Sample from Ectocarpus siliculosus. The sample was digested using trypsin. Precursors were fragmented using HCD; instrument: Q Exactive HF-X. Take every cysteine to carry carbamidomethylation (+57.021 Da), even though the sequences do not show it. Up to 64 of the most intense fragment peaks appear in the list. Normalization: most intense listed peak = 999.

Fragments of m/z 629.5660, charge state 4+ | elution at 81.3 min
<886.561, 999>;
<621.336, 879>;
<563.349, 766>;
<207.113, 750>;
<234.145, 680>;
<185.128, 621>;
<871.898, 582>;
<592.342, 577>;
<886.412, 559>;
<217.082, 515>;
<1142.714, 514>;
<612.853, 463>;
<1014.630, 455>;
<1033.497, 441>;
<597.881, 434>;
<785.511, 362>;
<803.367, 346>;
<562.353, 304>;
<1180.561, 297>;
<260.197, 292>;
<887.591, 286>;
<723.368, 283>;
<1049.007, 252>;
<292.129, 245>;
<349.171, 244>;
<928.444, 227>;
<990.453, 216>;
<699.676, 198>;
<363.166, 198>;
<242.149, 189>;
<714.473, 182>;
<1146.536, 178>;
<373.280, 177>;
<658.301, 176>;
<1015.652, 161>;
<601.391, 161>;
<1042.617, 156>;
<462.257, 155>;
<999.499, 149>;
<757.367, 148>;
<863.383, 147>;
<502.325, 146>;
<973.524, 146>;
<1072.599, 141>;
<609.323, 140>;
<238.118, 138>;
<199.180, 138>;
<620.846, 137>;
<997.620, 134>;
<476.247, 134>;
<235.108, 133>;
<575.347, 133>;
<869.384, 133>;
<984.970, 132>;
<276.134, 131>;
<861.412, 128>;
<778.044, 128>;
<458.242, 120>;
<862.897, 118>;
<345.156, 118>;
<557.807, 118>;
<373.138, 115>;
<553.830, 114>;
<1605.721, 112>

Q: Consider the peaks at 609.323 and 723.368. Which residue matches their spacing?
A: The step is 114.045; asparagine (N) has residue mass 114.043 and matches it.

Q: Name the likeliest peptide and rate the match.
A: LASFGALIHGSSGHFFYNFLDSK
P(correct): 99%

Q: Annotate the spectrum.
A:
b2+: 185.13
y2+: 234.15
internal GAL: 242.15
internal FGA: 276.13
internal SFG: 292.13
y3+: 349.17
internal ASFG: 363.17
b5-H2O+: 458.24
y4+: 462.26
b5+: 476.25
y5+: 609.32
y19+++: 699.68
y6+: 723.37
y14++: 803.37
y15-H2O++: 862.90
y15-NH3++: 863.38
y15++: 871.90
y16++: 928.44
y17++: 984.97
y8+: 1033.50
y19++: 1049.01
y9+: 1180.56
y14+: 1605.72